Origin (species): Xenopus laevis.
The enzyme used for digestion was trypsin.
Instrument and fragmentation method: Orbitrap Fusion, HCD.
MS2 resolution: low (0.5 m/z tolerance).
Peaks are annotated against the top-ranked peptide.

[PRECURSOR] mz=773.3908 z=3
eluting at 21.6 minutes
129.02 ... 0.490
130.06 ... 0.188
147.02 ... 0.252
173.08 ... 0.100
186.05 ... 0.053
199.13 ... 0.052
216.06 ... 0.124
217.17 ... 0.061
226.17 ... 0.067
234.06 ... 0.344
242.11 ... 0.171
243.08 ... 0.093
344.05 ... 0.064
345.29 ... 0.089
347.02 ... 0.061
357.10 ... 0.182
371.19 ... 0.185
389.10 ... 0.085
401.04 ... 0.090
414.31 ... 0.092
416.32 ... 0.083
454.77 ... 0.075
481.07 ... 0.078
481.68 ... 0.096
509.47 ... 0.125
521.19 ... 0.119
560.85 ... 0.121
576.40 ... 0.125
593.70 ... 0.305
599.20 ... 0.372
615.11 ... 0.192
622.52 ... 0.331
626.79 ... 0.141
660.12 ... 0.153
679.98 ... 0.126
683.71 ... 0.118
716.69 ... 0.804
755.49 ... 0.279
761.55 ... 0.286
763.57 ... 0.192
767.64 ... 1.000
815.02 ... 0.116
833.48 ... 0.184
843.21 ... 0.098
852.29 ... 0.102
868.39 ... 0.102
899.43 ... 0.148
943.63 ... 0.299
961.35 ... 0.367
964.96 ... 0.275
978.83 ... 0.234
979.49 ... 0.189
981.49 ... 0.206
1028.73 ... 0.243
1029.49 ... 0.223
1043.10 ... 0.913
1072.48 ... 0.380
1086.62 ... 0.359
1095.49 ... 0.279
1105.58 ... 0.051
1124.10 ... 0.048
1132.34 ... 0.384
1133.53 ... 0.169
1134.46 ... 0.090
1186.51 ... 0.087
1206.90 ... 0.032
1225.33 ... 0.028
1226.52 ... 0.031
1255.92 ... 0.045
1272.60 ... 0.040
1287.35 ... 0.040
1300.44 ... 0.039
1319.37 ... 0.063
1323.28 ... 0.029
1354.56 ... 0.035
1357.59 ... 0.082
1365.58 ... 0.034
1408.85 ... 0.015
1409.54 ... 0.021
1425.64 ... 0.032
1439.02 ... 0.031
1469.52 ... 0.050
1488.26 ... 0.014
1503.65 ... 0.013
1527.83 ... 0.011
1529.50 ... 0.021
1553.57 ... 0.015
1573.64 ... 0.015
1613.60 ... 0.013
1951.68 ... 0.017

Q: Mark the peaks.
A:
147.02	y1 +K
234.06	y2 +S
1186.51	y13
593.70	y13^2
622.52	y14^2 +G
1300.44	y15 +G
981.49	y21^2
357.10	b3 +SIR
599.20	b5 +LE
1132.34	b11
615.11	b12^2 +P
843.21	b17^2
943.63	b20^2 +GGS
978.83	b21^2 +A
1043.10	b22^2 +Q
1086.62	b23^2 +S
129.02	y1-18
216.06	y2-18
344.05	y3-18
1226.52	y14-17
173.08	a2
481.68	b8^2 or y11^2
961.35	y11 or b8
1357.59	b13 or y16
767.64	precursor-18^3
1133.53	b11 isotope

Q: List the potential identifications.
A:
  SIRLEFSQGGGPQGGGRGGSAQSK - near certain, 99%

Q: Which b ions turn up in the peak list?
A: b3, b5, b11, b12, b17, b20, b21, b22 and b23.